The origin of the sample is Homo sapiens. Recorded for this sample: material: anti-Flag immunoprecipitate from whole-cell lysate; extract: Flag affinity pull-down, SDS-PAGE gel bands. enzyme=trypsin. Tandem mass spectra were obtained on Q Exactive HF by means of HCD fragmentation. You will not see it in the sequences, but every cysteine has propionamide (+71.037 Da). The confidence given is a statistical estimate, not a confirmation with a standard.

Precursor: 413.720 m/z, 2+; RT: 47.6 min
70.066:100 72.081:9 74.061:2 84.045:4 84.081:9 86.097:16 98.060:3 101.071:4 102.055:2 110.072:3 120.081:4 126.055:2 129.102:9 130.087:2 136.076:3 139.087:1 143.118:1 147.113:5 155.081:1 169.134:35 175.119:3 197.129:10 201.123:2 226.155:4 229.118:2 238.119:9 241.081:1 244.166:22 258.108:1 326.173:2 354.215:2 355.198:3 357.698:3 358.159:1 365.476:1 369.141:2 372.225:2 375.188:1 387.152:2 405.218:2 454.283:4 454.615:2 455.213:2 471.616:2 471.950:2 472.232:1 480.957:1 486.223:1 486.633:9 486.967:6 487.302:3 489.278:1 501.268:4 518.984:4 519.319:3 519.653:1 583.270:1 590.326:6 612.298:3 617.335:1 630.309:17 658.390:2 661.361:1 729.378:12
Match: PVEEQPK
Assignment confidence: almost certain
Calculated monoisotopic mass: 825.4232 Da; Share of listed intensity explained: 72%; Bonds covered: 6 of 6; Protein: Pre-mRNA-processing-splicing factor 8 (PRPF8, Q6P2Q9); Position in protein: 1853-1859; Organism: Homo sapiens
Ions assigned:
| m/z | ion |
|---|---|
| 70.066 | Imm-P |
| 169.134 | a2 |
| 244.166 | y2 |
| 630.309 | y5 |
| 729.378 | y6 |
| 197.129 | b2 |
| 129.102 | y1-18 |
| 84.081 | Imm-K-17 |
| 72.081 | Imm-V |
| 147.113 | y1 |
| 101.071 | Imm-Q |
| 226.155 | y2-18 |
| 501.268 | y4 |
| 84.045 | Imm-E-18 |
| 355.198 | y3-17 |
| 612.298 | y5-18 |
| 130.087 | y1-17 |
| 354.215 | y3-18 |
| 102.055 | Imm-E |
| 229.118 | internal VE |
| 372.225 | y3 |
| 369.141 | internal EEQ-18 |
| 326.173 | b3 |
| 387.152 | internal EEQ |
| 455.213 | b4 |
| 201.123 | internal VE-28 |
| 358.159 | internal VEE |
| 258.108 | internal EQ |
| 486.223 | internal VEEQ |
| 583.270 | b5 |